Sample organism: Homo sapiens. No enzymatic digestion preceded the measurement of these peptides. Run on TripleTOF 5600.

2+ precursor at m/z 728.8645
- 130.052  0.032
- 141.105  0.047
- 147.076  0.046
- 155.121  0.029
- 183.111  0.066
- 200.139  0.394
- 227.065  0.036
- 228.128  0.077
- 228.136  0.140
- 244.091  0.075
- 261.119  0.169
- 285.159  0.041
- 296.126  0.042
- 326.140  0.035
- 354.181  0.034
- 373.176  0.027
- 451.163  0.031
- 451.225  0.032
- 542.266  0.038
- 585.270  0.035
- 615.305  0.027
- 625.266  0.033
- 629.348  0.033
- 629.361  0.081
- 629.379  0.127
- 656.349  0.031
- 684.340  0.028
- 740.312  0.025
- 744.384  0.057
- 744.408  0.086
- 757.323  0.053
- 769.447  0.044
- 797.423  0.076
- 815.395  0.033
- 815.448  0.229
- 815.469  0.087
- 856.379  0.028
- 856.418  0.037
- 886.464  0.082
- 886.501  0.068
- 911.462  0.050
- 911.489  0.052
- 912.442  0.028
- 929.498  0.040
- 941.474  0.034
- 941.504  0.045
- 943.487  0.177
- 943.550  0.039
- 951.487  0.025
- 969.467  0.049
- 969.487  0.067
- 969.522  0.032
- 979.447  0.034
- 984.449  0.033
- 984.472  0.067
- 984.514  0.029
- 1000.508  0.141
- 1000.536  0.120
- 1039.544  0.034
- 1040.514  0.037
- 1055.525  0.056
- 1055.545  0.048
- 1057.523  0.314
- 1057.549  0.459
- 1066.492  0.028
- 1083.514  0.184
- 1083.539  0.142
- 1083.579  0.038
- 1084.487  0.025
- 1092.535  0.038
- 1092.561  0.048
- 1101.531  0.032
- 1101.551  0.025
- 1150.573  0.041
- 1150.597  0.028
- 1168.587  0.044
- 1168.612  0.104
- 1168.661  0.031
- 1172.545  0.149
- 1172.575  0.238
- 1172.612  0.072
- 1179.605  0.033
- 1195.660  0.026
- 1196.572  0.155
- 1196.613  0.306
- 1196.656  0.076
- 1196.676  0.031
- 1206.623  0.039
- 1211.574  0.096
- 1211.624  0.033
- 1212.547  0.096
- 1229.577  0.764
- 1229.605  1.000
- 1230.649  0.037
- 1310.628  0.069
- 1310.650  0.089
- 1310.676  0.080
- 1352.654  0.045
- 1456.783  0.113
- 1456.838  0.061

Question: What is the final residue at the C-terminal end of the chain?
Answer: Q (glutamine).

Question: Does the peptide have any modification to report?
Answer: No modification to report.

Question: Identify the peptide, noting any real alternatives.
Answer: {"NIGDGGGAADRVINQ": 0.99}

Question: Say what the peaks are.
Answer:
- 130.052: y1-NH3
- 147.076: y1
- 200.139: a2
- 228.136: b2
- 244.091: y2-NH3
- 261.119: y2
- 285.159: b3
- 542.266: b12^2
- 615.305: y13^2
- 625.266: b8-NH3
- 629.379: y5
- 744.408: y6
- 797.423: y7-H2O
- 815.448: y7
- 886.464: y8
- 943.487: y9
- 984.449: b11
- 1000.508: y10
- 1039.544: y11-H2O
- 1040.514: y11-NH3
- 1055.525: a12
- 1057.549: y11
- 1066.492: b12-NH3
- 1083.514: b12
- 1168.612: a13
- 1172.575: y12
- 1179.605: b13-NH3
- 1196.613: b13
- 1211.574: y13-H2O
- 1212.547: y13-NH3
- 1229.577: y13
- 1310.650: b14

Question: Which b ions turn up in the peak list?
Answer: b2, b3, b11, b12, b13 and b14.

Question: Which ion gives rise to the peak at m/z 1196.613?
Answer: Identity of m/z 1196.613: b13 - the first 13 residues (NIGDGGGAADRVI), charge 1+.

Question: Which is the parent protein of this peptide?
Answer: Transitional endoplasmic reticulum ATPase (VCP, P55072), residues 589 to 603.